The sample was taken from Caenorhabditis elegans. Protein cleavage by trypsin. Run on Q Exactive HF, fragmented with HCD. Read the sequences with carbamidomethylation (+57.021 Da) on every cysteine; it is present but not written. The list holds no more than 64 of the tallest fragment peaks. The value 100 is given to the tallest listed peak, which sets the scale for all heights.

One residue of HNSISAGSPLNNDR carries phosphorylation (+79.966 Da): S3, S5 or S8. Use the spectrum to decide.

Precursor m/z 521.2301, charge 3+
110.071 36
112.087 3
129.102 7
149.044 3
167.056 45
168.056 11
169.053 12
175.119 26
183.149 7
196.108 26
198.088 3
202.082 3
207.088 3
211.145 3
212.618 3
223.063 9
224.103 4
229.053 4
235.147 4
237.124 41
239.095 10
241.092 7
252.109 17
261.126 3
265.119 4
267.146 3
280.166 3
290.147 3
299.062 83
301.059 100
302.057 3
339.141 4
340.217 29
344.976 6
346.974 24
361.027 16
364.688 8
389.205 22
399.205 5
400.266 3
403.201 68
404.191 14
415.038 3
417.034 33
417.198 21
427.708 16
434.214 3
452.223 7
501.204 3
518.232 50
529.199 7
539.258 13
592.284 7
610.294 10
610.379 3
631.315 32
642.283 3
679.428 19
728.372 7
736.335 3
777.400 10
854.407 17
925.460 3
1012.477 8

With the modification at S8, the peptide reads HNSISAGS[Phospho]PLNNDR. S8 fits b5 at 539.258 and b6 at 610.294; the alternative, S5, fails to. With the modification on S8 there is a fit to b4 at 452.223, b5 at 539.258 and b6 at 610.294; with it on S3 there is not.

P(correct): 0.99
Labelled peaks: 518.232 = y4; 110.071 = immonium H; 631.315 = y5; 175.119 = y1; 417.198 = b9-H3PO4++; 854.407 = y8-H3PO4; 252.109 = b2; 427.708 = y8-H3PO4++; 404.191 = y3; 539.258 = b5; 610.294 = b6; 364.688 = y6++; 1012.477 = y10-H3PO4; 452.223 = b4; 592.284 = b6-H2O; 728.372 = y6; 339.141 = b3; 736.335 = b8-H3PO4; 112.087 = immonium R-NH3; 261.126 = b5-H2O++; 434.214 = b4-H2O; 925.460 = y9-H3PO4; 501.204 = y4-NH3; 290.147 = y2